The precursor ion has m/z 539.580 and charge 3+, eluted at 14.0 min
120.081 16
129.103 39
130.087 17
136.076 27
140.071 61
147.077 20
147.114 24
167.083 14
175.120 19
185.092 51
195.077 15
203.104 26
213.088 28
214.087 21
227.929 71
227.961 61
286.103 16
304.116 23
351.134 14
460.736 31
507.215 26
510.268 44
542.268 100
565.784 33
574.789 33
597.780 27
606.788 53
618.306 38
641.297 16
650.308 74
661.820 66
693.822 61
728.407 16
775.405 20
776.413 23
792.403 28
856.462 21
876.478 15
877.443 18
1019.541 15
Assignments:
  147.114 y1
  792.403 y6
  460.736 y7 2+
  542.268 y8 2+
  606.788 y9 2+
  650.308 y10 2+
  693.822 y11 2+
  597.780 b10 2+
  129.103 y1-H2O
  130.087 y1-NH3
  728.407 y6-CH4SO
  856.462 y7-CH4SO
  510.268 y8-CH4SO 2+
  574.789 y9-CH4SO 2+
  618.306 y10-CH4SO 2+
  641.297 y10-H2O 2+
  661.820 y11-CH4SO 2+
  213.088 b2-H2O
  203.104 a2
  286.103 internal SSE-H2O
  304.116 internal SSE
  136.076 immonium Y
Possible identities:
#1 ETSSEYQNRVM[+15.9949]EK [firm, 99%]
Modified residues: oxidation on M11
Theoretical neutral mass: 1615.7148 Da
Backbone bonds with an ion: 8 of 12
Protein: Histamine N-methyltransferase (Hnmt, A0AAX6RA49)
Protein positions: 130-142

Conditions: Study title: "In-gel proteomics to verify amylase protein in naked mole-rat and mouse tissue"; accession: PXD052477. The study's record names Mus musculus and Heterocephalus glaber. The sample was digested using trypsin. Mass spectrometer Orbitrap Exploris 480, fragmentation HCD.